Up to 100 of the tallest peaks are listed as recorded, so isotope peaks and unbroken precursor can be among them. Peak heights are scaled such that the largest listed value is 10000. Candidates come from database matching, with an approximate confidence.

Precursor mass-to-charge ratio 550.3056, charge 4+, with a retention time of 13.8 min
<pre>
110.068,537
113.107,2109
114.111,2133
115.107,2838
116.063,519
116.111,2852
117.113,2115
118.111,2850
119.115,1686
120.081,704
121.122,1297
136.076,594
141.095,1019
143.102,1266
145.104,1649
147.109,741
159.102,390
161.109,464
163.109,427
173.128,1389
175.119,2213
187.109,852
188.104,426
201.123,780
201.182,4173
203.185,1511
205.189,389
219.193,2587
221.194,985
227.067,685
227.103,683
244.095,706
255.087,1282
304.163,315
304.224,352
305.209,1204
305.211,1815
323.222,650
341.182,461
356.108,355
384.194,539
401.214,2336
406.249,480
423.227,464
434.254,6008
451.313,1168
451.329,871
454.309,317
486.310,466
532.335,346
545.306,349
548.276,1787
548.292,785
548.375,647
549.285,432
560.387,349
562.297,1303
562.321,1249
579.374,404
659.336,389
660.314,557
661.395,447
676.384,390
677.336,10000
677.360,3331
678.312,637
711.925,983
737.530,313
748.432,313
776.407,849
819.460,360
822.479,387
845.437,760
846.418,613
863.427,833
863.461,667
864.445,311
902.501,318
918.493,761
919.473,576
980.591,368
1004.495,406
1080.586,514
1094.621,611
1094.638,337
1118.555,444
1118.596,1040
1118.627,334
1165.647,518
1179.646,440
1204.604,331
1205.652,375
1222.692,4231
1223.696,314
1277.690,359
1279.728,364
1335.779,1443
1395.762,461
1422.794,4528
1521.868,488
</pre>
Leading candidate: [+304.2054]-EQDVSLGANK[+304.2054]FPER, 0.99
Chemical formula: C82[13C]14H156N26[15N]2O30 | Matched intensity: 58% | Backbone bonds with an ion: 13 of 13 | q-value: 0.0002 | Order taken from the database: none
What each peak is: 175.119 is y1 +R | 304.163 is y2 +E | 401.214 is y3 +P | 548.276 is y4 +F | 980.591 is y5 +K[+304.2054] | 1094.621 is y6 +N | 1165.647 is y7 +A | 1222.692 is y8 +G | 1335.779 is y9 +L | 1422.794 is y10 +S | 1521.868 is y11 +V | 434.254 is b1 +[+304.2054]-E | 562.321 is b2 +Q | 677.336 is b3 +D | 776.407 is b4 +V | 863.427 is b5 +S | 384.194 is y3-NH3 | 1205.652 is y8-NH3 | 659.336 is b3-H2O | 660.314 is b3-NH3 | 845.437 is b5-H2O | 846.418 is b5-NH3 | 173.128 is int(SL-CO) | 187.109 is int(VS) | 201.123 is int(SL) | 227.103 is int(PE) | 305.211 is tag ion | 113.107 is tag reporter | 114.111 is tag reporter | 115.107 is tag reporter | 116.111 is tag reporter | 117.113 is tag reporter | 118.111 is tag reporter | 119.115 is tag reporter | 121.122 is tag reporter | 1223.696 is y8 13C

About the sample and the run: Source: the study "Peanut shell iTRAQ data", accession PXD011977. The sample derives from Arachis hypogaea. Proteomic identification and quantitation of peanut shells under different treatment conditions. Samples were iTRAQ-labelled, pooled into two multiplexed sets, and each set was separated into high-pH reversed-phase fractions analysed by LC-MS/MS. Sample conditions: run type: fraction series; material: shell; extract: high-pH reversed-phase peptide fraction; itraq channels: mixed treatment conditions. Digested with trypsin. Instrument of acquisition: TripleTOF 5600.